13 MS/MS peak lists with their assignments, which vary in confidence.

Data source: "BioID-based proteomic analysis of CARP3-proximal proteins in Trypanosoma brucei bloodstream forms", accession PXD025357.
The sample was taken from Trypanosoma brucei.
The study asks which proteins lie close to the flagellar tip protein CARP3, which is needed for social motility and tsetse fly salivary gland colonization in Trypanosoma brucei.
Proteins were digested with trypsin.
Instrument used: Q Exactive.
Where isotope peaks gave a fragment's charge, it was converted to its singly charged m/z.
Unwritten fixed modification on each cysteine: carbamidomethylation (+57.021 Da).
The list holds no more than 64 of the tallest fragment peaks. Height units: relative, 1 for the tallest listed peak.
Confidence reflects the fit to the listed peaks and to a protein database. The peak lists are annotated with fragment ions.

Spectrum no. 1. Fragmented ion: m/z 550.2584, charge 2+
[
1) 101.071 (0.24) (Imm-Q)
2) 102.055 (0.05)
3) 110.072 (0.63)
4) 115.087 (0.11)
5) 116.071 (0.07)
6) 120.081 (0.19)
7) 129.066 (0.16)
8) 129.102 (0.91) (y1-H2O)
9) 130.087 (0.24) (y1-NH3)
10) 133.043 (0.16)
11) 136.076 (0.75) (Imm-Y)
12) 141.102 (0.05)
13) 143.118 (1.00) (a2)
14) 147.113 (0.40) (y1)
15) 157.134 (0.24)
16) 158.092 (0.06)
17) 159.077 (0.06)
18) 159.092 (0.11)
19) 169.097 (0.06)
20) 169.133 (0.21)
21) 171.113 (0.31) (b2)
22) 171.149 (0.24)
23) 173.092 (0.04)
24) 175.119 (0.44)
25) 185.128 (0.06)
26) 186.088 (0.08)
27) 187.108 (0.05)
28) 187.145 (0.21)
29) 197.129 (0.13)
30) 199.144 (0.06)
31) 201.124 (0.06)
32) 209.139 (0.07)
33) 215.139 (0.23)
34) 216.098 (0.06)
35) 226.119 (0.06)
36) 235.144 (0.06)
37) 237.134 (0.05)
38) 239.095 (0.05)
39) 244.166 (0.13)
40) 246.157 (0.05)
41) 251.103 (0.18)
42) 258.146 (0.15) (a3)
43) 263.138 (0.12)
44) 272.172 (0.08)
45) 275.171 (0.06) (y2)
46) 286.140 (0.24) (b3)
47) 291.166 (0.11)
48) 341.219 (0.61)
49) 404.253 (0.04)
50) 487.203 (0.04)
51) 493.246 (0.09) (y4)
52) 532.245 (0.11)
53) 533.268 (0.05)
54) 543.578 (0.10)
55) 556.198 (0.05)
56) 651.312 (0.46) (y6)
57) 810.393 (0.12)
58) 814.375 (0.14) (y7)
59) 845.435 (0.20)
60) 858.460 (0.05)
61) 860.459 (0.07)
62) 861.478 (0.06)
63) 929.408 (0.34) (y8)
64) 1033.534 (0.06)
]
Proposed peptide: GLDYGTSMQK (very strong)
Precursor error: +0.6 ppm | Bond coverage: 6 of 9 | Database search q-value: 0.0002 | Organism: Trypanosoma brucei | Order not fixed by the main ion series: G1-L2, G5-T6, S7-M8

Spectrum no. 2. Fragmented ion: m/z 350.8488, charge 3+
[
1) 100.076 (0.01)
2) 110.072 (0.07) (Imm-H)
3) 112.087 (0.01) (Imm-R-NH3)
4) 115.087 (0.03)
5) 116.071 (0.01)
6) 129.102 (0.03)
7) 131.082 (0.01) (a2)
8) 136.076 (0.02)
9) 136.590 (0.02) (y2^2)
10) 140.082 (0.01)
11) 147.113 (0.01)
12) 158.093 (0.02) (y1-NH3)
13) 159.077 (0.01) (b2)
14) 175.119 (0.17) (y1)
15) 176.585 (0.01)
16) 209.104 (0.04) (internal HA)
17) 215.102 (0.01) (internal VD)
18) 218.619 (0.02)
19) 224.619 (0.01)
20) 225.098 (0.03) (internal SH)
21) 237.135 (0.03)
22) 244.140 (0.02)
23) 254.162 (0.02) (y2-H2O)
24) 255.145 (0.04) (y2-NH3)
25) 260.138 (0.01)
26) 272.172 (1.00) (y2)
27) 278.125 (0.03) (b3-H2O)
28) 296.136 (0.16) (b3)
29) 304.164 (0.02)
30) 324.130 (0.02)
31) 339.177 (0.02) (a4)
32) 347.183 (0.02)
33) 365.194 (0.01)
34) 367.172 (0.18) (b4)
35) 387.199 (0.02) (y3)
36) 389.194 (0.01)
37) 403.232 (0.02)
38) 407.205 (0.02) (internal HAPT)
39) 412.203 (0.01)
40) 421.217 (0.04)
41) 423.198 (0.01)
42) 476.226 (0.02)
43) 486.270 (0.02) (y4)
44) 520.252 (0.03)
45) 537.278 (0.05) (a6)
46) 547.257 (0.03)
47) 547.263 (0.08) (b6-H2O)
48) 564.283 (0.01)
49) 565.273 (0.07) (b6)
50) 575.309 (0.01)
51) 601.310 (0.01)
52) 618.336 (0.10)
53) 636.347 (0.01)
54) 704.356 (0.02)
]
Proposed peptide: ASHAPTVDPR (very strong)
Precursor error: -0.8 ppm | Bond coverage: 7 of 9 | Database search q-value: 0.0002 | Organism: Trypanosoma brucei | Order not fixed by the main ion series: A1-S2, P5-T6

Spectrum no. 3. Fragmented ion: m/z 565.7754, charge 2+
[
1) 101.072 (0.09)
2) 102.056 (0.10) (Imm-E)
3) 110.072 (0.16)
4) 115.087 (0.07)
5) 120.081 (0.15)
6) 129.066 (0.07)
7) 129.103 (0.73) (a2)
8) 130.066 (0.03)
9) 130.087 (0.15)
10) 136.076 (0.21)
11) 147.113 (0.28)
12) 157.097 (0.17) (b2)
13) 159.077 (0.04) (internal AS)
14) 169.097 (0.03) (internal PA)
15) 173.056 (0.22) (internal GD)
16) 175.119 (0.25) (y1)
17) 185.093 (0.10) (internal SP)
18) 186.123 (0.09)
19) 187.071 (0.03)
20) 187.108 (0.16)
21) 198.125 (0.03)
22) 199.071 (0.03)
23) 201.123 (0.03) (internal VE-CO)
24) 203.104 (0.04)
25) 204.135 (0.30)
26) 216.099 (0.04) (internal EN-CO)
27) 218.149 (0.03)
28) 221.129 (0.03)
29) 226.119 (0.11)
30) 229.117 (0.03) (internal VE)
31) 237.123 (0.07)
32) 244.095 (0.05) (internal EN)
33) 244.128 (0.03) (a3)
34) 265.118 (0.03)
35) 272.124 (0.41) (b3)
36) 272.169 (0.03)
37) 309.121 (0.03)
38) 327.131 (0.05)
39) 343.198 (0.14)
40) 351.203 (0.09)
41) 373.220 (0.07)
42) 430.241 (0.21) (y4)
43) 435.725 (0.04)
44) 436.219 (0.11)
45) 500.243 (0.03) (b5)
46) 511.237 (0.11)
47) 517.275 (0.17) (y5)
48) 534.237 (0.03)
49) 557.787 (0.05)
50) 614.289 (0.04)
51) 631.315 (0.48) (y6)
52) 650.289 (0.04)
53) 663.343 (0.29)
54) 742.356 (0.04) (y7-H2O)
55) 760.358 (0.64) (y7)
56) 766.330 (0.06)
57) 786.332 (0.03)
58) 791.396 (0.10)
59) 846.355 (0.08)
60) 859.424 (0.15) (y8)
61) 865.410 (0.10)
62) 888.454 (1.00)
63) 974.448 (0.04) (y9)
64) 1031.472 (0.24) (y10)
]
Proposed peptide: VGDVENSPASR (very strong)
Precursor error: -0.1 ppm | Bond coverage: 8 of 10 | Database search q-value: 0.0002 | Organism: Trypanosoma brucei | Order not fixed by the main ion series: P8-S10

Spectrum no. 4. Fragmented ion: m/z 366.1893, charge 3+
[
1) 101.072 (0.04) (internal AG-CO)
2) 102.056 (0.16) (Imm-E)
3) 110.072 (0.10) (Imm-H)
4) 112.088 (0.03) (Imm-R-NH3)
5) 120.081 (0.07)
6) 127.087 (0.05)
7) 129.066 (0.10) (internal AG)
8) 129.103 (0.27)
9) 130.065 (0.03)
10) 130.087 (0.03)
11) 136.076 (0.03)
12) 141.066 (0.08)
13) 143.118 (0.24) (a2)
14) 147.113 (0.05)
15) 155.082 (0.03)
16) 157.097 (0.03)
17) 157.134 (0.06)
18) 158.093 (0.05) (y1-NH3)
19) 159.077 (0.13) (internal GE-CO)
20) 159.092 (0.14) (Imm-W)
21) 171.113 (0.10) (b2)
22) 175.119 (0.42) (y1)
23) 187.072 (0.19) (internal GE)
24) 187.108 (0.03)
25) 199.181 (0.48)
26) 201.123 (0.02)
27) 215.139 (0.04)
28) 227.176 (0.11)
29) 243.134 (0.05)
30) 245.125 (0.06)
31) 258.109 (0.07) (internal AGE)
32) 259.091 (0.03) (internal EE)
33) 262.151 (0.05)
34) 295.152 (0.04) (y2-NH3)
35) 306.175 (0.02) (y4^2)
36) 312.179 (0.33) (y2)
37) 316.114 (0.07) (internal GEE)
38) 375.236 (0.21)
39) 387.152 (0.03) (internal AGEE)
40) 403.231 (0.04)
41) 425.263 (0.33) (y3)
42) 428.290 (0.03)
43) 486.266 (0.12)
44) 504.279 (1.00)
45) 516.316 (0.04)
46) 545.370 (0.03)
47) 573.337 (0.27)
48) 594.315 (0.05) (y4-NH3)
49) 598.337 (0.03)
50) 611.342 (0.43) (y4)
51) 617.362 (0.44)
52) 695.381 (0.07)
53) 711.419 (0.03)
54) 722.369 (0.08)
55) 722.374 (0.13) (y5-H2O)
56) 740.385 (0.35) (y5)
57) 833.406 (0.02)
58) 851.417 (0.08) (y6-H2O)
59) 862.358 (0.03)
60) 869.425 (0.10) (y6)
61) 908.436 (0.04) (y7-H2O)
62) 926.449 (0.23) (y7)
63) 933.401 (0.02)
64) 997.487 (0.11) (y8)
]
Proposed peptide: VAGEEWLHR (very strong)
Precursor error: -0.1 ppm | Bond coverage: 8 of 8 | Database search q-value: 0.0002 | Organism: Trypanosoma brucei | Order not fixed by the main ion series: none

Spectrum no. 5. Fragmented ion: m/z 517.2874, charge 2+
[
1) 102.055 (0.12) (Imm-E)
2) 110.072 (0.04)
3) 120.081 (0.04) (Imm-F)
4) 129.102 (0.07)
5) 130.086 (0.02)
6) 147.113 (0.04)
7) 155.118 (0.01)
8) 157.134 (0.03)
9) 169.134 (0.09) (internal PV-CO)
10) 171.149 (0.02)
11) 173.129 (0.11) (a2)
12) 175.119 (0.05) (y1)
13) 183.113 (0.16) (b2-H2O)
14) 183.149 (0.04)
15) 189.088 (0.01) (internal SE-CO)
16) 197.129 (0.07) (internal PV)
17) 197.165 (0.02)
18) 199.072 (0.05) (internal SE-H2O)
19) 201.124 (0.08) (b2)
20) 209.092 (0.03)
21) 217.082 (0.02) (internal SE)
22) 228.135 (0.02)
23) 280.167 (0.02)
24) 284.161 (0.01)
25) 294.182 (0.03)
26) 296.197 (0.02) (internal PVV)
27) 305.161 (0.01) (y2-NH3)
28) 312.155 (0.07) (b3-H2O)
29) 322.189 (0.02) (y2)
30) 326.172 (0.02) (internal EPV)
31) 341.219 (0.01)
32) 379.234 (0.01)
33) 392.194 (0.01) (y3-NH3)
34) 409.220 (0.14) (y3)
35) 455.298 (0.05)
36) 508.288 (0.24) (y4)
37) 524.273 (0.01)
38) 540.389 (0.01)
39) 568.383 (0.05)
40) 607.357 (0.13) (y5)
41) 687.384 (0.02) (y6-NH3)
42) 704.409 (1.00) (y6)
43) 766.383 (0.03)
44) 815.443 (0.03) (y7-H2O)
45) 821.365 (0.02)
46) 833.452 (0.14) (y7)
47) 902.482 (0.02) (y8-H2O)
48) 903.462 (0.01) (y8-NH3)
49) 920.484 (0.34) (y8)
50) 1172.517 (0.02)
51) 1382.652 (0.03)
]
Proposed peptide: ISEPVVSFR (very strong)
Precursor error: -0.1 ppm | Bond coverage: 8 of 8 | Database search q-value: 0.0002 | Organism: Trypanosoma brucei | Order not fixed by the main ion series: none

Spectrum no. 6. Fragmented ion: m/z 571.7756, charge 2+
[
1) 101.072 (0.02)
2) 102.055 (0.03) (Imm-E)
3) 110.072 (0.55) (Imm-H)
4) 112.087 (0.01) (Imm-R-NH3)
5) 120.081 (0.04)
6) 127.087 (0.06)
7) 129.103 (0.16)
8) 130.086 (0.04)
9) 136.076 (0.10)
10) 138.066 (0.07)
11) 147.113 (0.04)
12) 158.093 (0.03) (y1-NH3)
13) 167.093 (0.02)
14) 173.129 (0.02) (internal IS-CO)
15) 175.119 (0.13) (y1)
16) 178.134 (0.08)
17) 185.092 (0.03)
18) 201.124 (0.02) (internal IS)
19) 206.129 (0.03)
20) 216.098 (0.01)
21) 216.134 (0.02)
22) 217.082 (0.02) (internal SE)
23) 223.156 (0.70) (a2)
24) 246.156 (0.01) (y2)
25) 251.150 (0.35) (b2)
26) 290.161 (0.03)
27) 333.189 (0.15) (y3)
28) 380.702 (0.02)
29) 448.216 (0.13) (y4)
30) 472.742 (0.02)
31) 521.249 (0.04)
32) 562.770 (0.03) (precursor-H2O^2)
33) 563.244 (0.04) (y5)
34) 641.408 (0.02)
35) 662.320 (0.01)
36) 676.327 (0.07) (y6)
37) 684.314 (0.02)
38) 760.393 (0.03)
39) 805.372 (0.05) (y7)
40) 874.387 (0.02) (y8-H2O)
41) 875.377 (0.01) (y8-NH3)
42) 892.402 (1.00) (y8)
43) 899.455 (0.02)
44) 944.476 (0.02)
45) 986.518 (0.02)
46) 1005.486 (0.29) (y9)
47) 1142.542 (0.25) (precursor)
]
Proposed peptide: HISELDDSAR (very strong)
Precursor error: +0.2 ppm | Bond coverage: 9 of 9 | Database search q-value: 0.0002 | Organism: Trypanosoma brucei | Order not fixed by the main ion series: none

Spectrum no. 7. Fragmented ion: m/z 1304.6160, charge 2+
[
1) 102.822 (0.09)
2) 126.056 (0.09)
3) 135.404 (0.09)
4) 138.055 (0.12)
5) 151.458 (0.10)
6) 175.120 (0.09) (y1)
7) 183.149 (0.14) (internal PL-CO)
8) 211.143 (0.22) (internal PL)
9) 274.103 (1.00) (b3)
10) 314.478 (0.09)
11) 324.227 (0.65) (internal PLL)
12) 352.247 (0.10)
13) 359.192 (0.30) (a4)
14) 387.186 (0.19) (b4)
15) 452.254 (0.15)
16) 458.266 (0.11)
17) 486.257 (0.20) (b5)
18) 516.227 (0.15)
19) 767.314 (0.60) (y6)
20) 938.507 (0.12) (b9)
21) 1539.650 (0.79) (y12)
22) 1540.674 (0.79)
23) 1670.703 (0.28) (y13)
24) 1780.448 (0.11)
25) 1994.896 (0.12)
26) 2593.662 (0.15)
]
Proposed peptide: TGDIVEPLLMPQWFVDCTEMAR (strong)
Precursor error: +0.1 ppm | Bond coverage: 7 of 21 | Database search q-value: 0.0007 | Organism: Trypanosoma brucei | Order not fixed by the main ion series: T1-D3, E6-L9, P11-D16, C17-A21

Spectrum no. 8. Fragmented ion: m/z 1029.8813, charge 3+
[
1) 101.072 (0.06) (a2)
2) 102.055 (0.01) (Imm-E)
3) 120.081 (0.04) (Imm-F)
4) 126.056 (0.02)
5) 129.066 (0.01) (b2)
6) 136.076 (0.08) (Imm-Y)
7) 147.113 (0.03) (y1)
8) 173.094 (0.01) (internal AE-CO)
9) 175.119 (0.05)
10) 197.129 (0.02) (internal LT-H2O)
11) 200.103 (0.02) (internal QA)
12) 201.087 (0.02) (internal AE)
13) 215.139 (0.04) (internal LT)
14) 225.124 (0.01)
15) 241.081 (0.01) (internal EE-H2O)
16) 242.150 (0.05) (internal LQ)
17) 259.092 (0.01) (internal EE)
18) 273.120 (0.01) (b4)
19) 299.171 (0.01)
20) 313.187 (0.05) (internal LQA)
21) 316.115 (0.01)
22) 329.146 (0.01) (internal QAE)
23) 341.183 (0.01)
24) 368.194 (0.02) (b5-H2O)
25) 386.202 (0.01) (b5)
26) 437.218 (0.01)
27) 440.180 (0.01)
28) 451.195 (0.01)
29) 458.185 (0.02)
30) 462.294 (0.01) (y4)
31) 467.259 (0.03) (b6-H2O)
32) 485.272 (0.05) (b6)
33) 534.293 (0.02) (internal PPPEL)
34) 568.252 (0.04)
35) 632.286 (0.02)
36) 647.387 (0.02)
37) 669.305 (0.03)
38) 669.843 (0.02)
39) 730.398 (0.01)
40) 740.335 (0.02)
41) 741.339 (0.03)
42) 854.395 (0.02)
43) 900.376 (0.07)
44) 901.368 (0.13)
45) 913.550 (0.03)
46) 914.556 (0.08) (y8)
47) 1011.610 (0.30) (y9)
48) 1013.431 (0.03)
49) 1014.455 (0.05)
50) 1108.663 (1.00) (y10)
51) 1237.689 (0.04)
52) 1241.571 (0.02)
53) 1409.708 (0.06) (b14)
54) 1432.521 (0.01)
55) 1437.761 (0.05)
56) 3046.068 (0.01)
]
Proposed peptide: GAGSLVSYTNFLQALQAEEPPPELLTTLK (strong)
Precursor error: +1.5 ppm | Bond coverage: 10 of 28 | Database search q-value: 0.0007 | Organism: Trypanosoma brucei | Order not fixed by the main ion series: G1-A2, G3-S4, S7-A14, L15-E19, P22-L25, T26-L28

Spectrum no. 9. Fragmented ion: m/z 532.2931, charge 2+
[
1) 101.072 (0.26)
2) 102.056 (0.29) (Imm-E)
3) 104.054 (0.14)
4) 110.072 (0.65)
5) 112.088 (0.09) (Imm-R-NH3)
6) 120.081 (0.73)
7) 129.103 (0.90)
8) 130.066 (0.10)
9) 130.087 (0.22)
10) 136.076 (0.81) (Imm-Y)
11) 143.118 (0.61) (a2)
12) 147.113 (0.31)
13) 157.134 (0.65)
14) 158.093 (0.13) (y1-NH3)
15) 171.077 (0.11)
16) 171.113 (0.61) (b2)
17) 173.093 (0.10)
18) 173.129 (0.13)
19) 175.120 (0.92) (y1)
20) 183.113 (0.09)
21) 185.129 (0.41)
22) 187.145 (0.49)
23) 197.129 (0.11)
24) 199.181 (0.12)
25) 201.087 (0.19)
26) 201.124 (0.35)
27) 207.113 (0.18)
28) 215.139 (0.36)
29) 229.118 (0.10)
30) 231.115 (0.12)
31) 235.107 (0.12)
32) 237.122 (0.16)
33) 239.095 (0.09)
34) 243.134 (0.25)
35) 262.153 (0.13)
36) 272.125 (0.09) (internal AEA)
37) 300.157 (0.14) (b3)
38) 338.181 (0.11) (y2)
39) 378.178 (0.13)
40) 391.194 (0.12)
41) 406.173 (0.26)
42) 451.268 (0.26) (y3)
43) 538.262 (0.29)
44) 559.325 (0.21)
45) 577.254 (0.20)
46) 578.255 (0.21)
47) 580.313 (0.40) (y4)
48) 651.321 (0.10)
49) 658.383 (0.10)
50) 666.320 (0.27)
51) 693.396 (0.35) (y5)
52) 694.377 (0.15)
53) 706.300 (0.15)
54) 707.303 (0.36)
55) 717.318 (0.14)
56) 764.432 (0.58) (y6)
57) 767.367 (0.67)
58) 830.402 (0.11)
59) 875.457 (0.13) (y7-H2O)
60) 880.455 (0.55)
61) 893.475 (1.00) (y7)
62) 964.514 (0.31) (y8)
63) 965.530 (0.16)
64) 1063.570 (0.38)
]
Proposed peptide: VAEALELYR (very strong)
Precursor error: +0.6 ppm | Bond coverage: 8 of 8 | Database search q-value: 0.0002 | Organism: Trypanosoma brucei | Order not fixed by the main ion series: none

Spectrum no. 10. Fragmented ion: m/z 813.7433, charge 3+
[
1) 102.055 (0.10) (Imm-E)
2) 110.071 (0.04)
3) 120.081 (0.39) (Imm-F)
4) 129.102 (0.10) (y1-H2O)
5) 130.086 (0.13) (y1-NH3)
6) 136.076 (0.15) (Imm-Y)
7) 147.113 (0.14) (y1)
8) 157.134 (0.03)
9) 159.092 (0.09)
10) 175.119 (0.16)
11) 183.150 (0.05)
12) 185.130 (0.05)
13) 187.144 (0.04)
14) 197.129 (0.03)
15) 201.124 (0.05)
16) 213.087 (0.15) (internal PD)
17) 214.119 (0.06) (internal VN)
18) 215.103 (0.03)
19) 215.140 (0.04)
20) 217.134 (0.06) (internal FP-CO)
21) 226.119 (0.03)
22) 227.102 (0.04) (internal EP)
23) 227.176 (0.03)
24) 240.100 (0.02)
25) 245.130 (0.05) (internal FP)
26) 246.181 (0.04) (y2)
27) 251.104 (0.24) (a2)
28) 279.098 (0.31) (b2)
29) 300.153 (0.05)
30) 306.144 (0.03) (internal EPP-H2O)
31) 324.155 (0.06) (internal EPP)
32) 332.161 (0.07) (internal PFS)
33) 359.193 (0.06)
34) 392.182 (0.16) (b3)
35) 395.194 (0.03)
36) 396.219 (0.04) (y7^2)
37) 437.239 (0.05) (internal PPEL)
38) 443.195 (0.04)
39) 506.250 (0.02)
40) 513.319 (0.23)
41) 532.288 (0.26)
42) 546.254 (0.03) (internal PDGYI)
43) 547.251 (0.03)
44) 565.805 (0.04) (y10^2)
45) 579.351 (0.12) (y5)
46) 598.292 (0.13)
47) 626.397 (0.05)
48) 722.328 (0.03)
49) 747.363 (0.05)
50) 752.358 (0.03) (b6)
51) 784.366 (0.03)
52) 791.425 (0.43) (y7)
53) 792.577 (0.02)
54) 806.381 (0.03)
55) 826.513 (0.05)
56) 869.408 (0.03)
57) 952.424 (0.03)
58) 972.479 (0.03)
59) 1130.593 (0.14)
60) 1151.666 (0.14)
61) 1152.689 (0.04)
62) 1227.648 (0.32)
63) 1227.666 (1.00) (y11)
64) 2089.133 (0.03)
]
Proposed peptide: DYIVNFPFSEPPELPDGYIVK (strong)
Precursor error: +1.4 ppm | Bond coverage: 9 of 20 | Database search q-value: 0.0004 | Organism: Trypanosoma brucei | Order not fixed by the main ion series: D1-Y2, V4-F6, P7-E10, P12-L14, P15-D16, G17-I19

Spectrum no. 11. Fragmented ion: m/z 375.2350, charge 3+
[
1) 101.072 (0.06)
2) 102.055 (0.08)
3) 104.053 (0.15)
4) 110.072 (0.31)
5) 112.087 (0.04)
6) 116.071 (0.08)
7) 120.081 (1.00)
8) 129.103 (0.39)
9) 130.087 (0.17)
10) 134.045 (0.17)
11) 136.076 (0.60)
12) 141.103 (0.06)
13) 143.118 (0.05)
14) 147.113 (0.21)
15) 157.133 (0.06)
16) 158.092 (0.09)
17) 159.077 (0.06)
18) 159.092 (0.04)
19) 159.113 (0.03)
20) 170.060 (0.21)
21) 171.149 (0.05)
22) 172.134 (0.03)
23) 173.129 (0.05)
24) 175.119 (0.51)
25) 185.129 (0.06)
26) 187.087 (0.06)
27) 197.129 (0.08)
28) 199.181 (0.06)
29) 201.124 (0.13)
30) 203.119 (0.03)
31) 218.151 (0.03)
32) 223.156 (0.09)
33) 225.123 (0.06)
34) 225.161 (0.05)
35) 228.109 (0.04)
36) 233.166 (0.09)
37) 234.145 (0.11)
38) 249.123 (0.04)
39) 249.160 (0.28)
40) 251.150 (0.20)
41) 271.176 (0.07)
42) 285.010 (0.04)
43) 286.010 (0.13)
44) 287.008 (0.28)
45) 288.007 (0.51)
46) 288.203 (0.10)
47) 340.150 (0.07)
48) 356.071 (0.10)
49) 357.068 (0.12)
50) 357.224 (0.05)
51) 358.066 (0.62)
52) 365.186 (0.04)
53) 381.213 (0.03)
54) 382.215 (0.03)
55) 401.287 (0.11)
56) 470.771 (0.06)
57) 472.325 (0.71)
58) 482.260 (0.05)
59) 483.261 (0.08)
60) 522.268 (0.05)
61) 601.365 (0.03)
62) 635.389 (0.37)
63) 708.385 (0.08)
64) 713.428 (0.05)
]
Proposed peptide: unknown

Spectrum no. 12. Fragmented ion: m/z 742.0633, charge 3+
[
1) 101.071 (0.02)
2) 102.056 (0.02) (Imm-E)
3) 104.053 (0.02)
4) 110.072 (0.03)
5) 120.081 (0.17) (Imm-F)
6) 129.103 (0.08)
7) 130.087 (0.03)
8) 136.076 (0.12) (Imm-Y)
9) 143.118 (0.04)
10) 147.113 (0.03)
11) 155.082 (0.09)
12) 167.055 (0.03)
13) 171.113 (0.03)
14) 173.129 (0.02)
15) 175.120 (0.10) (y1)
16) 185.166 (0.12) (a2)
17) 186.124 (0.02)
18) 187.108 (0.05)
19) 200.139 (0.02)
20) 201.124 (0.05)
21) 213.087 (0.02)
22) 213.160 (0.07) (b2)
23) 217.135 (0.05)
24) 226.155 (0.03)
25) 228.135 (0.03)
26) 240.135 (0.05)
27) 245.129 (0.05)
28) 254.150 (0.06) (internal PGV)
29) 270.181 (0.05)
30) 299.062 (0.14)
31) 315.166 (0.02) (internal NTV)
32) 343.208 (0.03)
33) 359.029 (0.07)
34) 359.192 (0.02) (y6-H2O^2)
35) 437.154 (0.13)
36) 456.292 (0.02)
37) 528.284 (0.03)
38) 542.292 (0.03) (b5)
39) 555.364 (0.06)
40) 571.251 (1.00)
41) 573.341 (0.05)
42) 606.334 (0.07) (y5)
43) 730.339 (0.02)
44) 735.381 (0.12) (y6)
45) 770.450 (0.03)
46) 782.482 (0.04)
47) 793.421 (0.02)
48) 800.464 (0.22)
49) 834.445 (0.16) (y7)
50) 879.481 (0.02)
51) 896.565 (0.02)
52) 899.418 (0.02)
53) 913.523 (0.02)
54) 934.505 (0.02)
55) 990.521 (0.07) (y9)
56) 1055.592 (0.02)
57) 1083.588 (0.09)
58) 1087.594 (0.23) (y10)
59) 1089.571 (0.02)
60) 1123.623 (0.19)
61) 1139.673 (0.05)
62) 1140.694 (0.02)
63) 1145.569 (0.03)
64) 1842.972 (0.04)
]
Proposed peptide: VINNTVYYGLPGVVEAFNVR (strong)
Precursor error: -0.3 ppm | Bond coverage: 8 of 19 | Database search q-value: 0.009 | Organism: Trypanosoma brucei | Order not fixed by the main ion series: V1-I2, N3-T5, V6-L10, G12-V13, A16-V19

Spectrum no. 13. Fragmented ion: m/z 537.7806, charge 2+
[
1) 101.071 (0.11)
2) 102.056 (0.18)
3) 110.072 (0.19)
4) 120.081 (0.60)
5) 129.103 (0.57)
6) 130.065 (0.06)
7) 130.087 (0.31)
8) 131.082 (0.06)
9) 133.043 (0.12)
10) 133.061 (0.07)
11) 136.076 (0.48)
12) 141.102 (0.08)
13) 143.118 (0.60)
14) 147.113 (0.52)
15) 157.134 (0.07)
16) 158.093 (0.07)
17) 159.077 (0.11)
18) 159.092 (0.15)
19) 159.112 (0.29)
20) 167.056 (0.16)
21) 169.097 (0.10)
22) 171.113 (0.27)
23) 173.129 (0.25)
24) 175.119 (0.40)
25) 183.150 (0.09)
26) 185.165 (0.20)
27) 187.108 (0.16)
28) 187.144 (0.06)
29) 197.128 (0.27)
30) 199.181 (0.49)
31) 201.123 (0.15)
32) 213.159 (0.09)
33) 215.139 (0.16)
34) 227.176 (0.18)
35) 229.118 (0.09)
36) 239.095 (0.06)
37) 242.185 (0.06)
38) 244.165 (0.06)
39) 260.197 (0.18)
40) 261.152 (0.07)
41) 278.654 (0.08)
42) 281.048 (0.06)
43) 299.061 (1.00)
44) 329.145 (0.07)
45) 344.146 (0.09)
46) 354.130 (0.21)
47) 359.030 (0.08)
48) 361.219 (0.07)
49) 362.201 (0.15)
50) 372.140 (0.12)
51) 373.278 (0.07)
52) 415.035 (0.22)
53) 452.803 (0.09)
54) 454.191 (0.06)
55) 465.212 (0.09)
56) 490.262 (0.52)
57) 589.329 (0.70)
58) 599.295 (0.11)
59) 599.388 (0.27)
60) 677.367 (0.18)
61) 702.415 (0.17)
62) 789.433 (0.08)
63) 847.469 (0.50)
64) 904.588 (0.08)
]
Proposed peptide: unidentified